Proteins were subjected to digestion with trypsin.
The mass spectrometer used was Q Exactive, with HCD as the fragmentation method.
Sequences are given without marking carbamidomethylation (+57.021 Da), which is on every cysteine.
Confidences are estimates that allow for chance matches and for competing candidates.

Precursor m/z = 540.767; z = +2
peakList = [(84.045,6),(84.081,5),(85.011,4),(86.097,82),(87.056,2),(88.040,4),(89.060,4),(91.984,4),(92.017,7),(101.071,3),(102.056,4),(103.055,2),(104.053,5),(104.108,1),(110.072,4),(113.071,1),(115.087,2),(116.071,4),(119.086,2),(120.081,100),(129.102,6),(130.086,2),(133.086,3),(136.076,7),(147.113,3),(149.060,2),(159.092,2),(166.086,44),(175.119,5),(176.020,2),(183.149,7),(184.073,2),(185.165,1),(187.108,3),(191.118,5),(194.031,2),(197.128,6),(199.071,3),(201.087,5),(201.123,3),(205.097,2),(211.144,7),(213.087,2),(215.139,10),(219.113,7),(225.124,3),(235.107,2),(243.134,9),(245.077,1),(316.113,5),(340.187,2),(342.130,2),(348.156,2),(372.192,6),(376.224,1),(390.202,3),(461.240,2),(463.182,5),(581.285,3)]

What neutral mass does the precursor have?
In daltons, 1079.519, from (m/z − 1.00728) × 2.

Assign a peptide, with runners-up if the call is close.
1) ELFAEDPLF, probability 90%

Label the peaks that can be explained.
120.081 = immonium F; 86.097 = immonium L/I; 166.086 = y_1; 215.139 = a_2; 243.134 = b_2; 211.144 = int(PL); 183.149 = int(PL-CO); 219.113 = int(FA); 372.192 = b_3-H2O; 84.045 = immonium E-H2O; 201.087 = int(AE); 316.113 = int(AED); 463.182 = int(FAED); 191.118 = int(FA-CO); 88.040 = immonium D; 102.056 = a_1; 390.202 = b_3; 225.124 = b_2-H2O; 348.156 = int(FAE); 342.130 = int(EDP); 213.087 = int(DP); 461.240 = b_4; 245.077 = int(ED); 376.224 = y_3